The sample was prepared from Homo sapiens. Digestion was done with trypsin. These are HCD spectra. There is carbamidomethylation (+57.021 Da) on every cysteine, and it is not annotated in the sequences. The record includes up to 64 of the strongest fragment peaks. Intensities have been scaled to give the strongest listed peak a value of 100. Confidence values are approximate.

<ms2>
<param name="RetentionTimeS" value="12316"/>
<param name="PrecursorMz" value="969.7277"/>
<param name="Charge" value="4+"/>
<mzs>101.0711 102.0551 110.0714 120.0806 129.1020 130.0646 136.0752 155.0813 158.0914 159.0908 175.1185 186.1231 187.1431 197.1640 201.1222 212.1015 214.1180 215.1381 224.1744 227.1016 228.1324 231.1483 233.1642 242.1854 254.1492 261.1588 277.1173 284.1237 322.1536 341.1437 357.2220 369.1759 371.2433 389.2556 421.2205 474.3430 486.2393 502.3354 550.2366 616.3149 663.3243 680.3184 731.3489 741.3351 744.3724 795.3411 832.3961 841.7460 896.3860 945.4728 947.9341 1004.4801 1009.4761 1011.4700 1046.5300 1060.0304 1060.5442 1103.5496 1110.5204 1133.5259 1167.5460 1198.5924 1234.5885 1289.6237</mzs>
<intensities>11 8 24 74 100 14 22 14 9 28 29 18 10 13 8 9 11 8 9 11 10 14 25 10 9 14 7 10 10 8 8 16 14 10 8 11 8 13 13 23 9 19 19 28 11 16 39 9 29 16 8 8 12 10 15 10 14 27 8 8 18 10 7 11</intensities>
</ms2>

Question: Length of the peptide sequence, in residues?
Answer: Number of residues: 33.

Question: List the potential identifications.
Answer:
1. KLFIGGLSFETTDESLRSHFEQWGTLTDCVVM(ox)R: 99%

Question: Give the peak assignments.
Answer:
* 101.0711 = imm Q
* 102.0551 = imm E
* 110.0714 = imm H
* 120.0806 = imm F
* 158.0914 = y1-NH3
* 159.0908 = imm W
* 175.1185 = y1
* 186.1231 = b3-H2O^2+
* 187.1431 = internal TL-CO
* 201.1222 = internal LS
* 215.1381 = internal TL
* 224.1744 = b2-H2O
* 228.1324 = internal IGG
* 233.1642 = internal LF-CO
* 242.1854 = b2
* 261.1588 = internal LF
* 277.1173 = internal FE
* 322.1536 = y2
* 357.2220 = y3-CH4SO
* 371.2433 = b3-H2O
* 389.2556 = b3
* 421.2205 = y3
* 474.3430 = a4
* 502.3354 = b4
* 680.3184 = y5
* 731.3489 = y6-CH4SO
* 741.3351 = y12^2+
* 795.3411 = y6
* 832.3961 = y7-CH4SO
* 841.7460 = b22^3+
* 896.3860 = y7
* 945.4728 = y8-CH4SO
* 947.9341 = y15^2+
* 1009.4761 = y8
* 1046.5300 = y9-CH4SO
* 1060.0304 = b19^2+
* 1103.5496 = y10-CH4SO
* 1110.5204 = y9
* 1167.5460 = y10
* 1234.5885 = b32^3+
* 1289.6237 = y11-CH4SO

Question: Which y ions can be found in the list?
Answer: y1, y2, y3, y5, y6, y7, y8, y9, y10, y12 and y15.

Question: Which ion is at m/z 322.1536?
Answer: The ion y2 accounts for m/z 322.1536: the last 2 residues (MR), charge 1+.

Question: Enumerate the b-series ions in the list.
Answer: b2, b3, b4, b19, b22 and b32.